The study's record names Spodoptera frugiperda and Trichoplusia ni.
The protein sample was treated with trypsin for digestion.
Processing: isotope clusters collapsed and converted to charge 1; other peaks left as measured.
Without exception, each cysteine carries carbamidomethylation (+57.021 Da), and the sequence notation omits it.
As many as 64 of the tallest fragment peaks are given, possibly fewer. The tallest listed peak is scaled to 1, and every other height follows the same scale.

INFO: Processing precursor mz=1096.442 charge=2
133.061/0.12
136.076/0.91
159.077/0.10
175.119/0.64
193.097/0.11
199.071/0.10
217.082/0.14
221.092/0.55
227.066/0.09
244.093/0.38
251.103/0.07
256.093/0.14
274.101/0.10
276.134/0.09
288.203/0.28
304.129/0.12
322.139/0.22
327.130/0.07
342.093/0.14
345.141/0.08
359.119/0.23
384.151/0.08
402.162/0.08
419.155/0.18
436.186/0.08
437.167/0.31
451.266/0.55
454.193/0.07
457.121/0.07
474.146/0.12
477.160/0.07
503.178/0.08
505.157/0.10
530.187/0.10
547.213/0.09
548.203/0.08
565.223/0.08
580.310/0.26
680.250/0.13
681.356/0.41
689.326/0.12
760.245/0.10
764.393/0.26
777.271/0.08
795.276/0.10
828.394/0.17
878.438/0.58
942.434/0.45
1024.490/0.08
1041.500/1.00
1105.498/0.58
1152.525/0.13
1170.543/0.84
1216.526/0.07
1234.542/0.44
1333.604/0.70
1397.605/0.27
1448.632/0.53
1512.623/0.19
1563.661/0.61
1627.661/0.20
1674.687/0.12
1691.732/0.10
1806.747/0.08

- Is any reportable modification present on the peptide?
  Modified: yes (oxidation on M12).

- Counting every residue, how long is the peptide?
  The peptide has 17 residues.

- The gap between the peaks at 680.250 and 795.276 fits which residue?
  Gap of 115.026 observed, consistent with residue mass 115.027 for aspartate (D).

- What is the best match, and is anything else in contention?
  YGTDQDDYEYNM(ox)TEYLR
Chance of being right: 0.99

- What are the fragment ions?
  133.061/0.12 ?
136.076/0.91 imm(Y)
159.077/0.10 GT internal
175.119/0.64 y1
193.097/0.11 a2
199.071/0.10 TD-H2O internal
217.082/0.14 TD internal
221.092/0.55 b2
227.066/0.09 ?
244.093/0.38 DQ internal
251.103/0.07 ?
256.093/0.14 GTD-H2O internal
274.101/0.10 GTD internal
276.134/0.09 ?
288.203/0.28 y2
304.129/0.12 b3-H2O
322.139/0.22 b3
327.130/0.07 TDQ-H2O internal
342.093/0.14 ?
345.141/0.08 TDQ internal
359.119/0.23 DQD internal
384.151/0.08 ?
402.162/0.08 GTDQ internal
419.155/0.18 b4-H2O
436.186/0.08 ?
437.167/0.31 b4
451.266/0.55 y3
454.193/0.07 ?
457.121/0.07 ?
474.146/0.12 DQDD internal
477.160/0.07 ?
503.178/0.08 ?
505.157/0.10 ?
530.187/0.10 ?
547.213/0.09 b5-H2O
548.203/0.08 b5-NH3
565.223/0.08 b5
580.310/0.26 y4
680.250/0.13 b6
681.356/0.41 y5
689.326/0.12 ?
760.245/0.10 ?
764.393/0.26 y6-CH4SO
777.271/0.08 b7-H2O
795.276/0.10 b7
828.394/0.17 y6
878.438/0.58 y7-CH4SO
942.434/0.45 y7
1024.490/0.08 ?
1041.500/1.00 y8-CH4SO
1105.498/0.58 y8
1152.525/0.13 ?
1170.543/0.84 y9-CH4SO
1216.526/0.07 y9-H2O
1234.542/0.44 y9
1333.604/0.70 y10-CH4SO
1397.605/0.27 y10
1448.632/0.53 y11-CH4SO
1512.623/0.19 y11
1563.661/0.61 y12-CH4SO
1627.661/0.20 y12
1674.687/0.12 ?
1691.732/0.10 ?
1806.747/0.08 y14-CH4SO